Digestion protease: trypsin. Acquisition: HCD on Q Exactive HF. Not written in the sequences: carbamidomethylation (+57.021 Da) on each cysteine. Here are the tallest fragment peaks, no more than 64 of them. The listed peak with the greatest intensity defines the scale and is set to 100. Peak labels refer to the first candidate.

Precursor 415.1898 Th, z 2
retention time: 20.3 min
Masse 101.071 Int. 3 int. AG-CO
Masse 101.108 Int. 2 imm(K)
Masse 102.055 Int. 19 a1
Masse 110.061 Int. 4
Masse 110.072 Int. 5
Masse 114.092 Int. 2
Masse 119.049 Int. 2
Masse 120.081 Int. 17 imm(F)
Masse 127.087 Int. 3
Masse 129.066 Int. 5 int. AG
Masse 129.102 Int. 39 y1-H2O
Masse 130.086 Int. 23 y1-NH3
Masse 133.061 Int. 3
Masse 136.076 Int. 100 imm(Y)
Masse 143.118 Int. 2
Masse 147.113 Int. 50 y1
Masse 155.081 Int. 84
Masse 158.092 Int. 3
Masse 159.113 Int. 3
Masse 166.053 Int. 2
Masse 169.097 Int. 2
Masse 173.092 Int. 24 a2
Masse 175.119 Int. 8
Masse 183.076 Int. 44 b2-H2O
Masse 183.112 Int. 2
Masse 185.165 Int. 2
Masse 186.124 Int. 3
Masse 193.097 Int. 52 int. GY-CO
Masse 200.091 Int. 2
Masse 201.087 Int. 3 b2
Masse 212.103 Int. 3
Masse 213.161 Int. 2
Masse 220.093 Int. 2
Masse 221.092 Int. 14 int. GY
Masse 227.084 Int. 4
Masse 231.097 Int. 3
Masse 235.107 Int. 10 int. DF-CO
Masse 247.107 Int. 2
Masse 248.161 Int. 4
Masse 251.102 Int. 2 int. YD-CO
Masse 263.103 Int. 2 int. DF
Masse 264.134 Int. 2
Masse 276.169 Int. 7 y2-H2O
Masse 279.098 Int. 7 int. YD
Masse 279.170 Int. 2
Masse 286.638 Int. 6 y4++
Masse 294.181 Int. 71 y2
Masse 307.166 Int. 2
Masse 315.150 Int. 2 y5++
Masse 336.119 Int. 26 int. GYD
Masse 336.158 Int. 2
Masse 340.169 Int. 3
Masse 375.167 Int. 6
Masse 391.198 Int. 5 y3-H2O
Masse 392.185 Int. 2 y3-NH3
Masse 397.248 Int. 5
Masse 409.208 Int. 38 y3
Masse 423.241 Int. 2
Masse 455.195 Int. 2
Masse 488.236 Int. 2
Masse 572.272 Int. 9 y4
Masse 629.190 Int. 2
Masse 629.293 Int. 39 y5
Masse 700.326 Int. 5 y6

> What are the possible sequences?
1. EAGYDFK (99%)